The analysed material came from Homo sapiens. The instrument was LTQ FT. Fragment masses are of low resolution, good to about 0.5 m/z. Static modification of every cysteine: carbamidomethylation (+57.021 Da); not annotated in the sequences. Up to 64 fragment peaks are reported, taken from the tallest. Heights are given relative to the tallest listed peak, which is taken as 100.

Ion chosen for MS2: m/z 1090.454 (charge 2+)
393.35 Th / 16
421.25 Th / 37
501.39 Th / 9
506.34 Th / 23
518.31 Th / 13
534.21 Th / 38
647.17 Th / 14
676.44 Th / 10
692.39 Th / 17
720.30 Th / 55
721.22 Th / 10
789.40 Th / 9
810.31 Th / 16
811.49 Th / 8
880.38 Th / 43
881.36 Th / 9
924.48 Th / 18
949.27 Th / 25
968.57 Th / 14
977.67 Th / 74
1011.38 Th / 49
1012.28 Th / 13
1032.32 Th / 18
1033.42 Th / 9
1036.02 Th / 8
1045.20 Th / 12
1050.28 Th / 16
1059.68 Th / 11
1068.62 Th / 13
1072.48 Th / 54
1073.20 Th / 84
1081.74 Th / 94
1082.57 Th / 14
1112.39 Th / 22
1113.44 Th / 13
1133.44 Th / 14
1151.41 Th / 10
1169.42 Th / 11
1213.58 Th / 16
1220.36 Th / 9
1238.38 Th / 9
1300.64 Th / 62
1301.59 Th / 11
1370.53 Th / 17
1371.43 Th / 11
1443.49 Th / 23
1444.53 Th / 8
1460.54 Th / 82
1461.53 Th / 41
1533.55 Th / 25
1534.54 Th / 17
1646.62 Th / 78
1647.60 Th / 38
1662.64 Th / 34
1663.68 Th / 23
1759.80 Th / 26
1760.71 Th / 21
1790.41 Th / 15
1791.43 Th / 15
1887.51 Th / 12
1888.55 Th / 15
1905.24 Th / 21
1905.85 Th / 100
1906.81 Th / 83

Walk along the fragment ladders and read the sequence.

The 2+ precursor ion, m/z 1090.454, has neutral mass 2178.893 Da.

y series read C-terminus first; origin at water plus a proton (19.018):
y(n) 518.31: +499.29 = an unassigned stretch
y(n) 647.17: +128.86 = E
y(n) 810.31: +163.14 = Y
y(n) 924.48: +114.17 = N
y(n) 1011.38: +86.90 = S
y(n) 1112.39: +101.01 = T
y(n) 1213.58: +101.19 = T
y(n) 1300.64: +87.06 = S
y(n) 1460.54: +159.90 = C(+57.02)
y(n) 1646.62: +186.08 = W
y(n) 1759.80: +113.18 = L/I
Delta (MH+ - last y): 420.10 = an unassigned stretch

b series, N-terminal residue first, counted from a proton (1.007):
b(n) 421.25: +420.24 = an unassigned stretch
b(n) 534.21: +112.96 = L/I
b(n) 720.30: +186.09 = W
b(n) 1169.42: +449.12 = an unassigned stretch
b(n) 1370.53: +201.11 = a gap that may be N + S (this step gives no order)
b(n) 1533.55: +163.02 = Y
b(n) 1662.64: +129.09 = E
b(n) 1905.85: +243.21 = a gap that may be D + K/Q, or E + N, or G + W, or R + S (this step gives no order)
Remainder from the last b ion to MH+ minus water: 256.04 = perhaps K/Q + K/Q

Combined: [gap 420.24]LWCSTTSNYE[gap 243.21][gap 256.04]. These steps give only the mass of each gap. Any L could be I.

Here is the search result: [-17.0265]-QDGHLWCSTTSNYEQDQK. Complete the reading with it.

420.24 = [-17.0265]-QDGH (calculated 420.139)
243.21 = QD (calculated 243.086)
256.04 = QK (calculated 256.154)
Its calculated mass is 2178.891 Da, and the precursor gives 2178.893.

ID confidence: 0.99
Explained peaks: y4 518.31; y5 647.17; y6 810.31; y7 924.48; y8 1011.38; y9 1112.39; y10 1213.58; y11 1300.64; y12 1460.54; y13 1646.62; y14 1759.80; y16++ 977.67; b4 421.25; b5 534.21; b6 720.30; b10 1169.42; b12 1370.53; b13 1533.55; b14 1662.64; b16 1905.85; y12-NH3 1443.49; y16-H2O++ 968.57; b8-H2O 949.27; b10-H2O 1151.41; b11-H2O 1238.38; a6 692.39; b7 or y14++ 880.38; precursor-H2O++ 1081.74; b6 iso1 721.22; y6 iso1 811.49; y8 iso1 1012.28; y9 iso1 1113.44; y11 iso1 1301.59; b12 iso1 1371.43; y12-NH3 iso1 1444.53; y12 iso1 1461.53; b13 iso1 1534.54; y13 iso1 1647.60; b14 iso1 1663.68; y14 iso1 1760.71; b16 iso1 1906.81